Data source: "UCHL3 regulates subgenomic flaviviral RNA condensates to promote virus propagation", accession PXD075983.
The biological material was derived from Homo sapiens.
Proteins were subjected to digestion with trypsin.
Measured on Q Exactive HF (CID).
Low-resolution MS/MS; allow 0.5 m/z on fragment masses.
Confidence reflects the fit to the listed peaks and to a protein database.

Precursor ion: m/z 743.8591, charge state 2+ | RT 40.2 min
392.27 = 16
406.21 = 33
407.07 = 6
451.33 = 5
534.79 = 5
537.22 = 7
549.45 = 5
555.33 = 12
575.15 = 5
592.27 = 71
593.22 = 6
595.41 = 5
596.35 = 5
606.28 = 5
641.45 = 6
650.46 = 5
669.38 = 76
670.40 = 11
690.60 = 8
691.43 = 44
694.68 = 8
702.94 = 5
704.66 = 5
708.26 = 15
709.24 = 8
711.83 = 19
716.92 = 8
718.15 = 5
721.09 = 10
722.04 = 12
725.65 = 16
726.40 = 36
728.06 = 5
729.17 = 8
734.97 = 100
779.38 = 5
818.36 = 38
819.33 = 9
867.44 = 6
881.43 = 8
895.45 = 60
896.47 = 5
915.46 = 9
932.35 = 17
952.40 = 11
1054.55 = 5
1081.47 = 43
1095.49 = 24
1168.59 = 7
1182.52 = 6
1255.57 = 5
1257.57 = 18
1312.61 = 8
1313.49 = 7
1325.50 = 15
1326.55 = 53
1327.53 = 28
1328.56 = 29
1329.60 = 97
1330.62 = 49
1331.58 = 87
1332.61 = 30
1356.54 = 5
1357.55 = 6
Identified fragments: 406.21 y4; 592.27 y6; 818.36 y8; 932.35 y9; 1095.49 y10; 392.27 b1; 555.33 b2; 669.38 b3; 895.45 b5; 952.40 b6; 1081.47 b7; 1168.59 b8; 1255.57 b9; 1312.61 b10; 575.15 y6-NH3; 915.46 y9-NH3; 537.22 b2-H2O; 641.45 a3; 867.44 a5; 734.97 parent-H2O^2+; 407.07 y4 M+1; 593.22 y6 M+1; 670.40 b3 M+1; 819.33 y8 M+1; 896.47 b5 M+1; 1313.49 b10 M+1
Rank 1: [TMTpro]-SYNPEGESSGR, secure, 99%
Elemental formula: C55[13C]7H96N16[15N]2O24
Precursor mass error: +1.1 ppm
Intensity explained: 46%
Protein match: DNA-directed RNA polymerase II subunit GRINL1A (POLR2M, P0CAP2)
Protein's organism: Homo sapiens